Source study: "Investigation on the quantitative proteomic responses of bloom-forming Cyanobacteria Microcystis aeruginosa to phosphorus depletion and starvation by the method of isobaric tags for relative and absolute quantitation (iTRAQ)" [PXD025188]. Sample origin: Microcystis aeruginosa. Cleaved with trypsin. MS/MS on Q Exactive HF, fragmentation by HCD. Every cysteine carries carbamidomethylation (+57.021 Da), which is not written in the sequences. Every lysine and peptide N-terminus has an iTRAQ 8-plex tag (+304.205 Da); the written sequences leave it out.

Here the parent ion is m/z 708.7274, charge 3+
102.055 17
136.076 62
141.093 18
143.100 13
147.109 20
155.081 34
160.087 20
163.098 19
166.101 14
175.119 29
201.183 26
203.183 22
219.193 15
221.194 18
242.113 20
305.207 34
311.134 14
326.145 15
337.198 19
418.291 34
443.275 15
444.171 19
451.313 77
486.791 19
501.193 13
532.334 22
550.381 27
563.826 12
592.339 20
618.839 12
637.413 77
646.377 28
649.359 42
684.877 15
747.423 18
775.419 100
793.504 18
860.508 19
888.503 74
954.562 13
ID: LNNELPGSSN(deam)GVSVK
ID confidence: 90%
Formula: C77[13C]14H154N24[15N]2O31; Precursor error: -3.8 ppm; Matched intensity: 58%; Bond coverage: 9 of 14; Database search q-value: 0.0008; From protein: Phycobiliprotein ApcE (apcE, B0JW16); Location: 523-537; Organism: Microcystis aeruginosa
Annotation:
b4: 775.419
y1: 451.313
y3: 637.413
b5: 888.503
b1: 418.291
cleaved tag: 305.207
internal PG: 155.081
b3: 646.377
y2: 550.381
b2: 532.334
internal PGS: 242.113
internal PGSSN(deam): 444.171
a5: 860.508
a4: 747.423
y5: 793.504
E immonium: 102.055
internal PGSSN(deam)G: 501.193
y10^2+: 618.839